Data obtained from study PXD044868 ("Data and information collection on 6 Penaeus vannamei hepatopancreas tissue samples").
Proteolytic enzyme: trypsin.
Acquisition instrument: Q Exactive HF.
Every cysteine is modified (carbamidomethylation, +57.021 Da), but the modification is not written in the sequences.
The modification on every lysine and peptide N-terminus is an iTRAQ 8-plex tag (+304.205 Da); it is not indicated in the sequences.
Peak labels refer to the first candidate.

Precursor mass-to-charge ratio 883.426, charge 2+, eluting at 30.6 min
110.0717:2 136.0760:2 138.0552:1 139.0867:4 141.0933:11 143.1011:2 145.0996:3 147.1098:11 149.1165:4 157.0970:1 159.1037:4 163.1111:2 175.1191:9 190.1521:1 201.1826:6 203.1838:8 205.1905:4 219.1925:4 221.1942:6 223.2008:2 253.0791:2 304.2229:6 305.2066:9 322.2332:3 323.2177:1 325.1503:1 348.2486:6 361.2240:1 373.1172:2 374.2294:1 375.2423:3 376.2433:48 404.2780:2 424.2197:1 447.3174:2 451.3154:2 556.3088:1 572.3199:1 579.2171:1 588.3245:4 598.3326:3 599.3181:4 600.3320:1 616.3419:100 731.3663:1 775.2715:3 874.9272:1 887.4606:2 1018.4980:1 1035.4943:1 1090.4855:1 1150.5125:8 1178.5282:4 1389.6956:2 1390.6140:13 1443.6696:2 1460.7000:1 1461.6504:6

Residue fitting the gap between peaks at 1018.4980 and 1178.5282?
A difference of 160.0302 is observed; it matches cysteine (C) with carbamidomethylation, residue mass 160.0306.

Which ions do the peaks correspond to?
175.12 (y1 +R) | 361.22 (y3 +SV) | 616.34 (y6 +PGT) | 731.37 (y7 +D) | 887.46 (y9 +GV) | 1018.50 (y10 +M) | 1178.53 (y11 +C) | 1390.61 (y13 +PD) | 376.24 (b1 +A) | 588.32 (b3 +PD) | 1035.49 (b7) | 1150.51 (b8 +D) | 598.33 (y6-H2O) | 599.32 (y6-NH3) | 348.25 (a1) | 874.93 (precursor-NH3++) | 157.10 (GV internal) | 373.12 (PDC internal)

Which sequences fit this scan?
APDCMGVDPGTSVR (secure, 99%)

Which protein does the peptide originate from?
Chitin-binding type-2 domain-containing protein (C7M84_008580, A0A3R7PPG5), residues 24 to 37.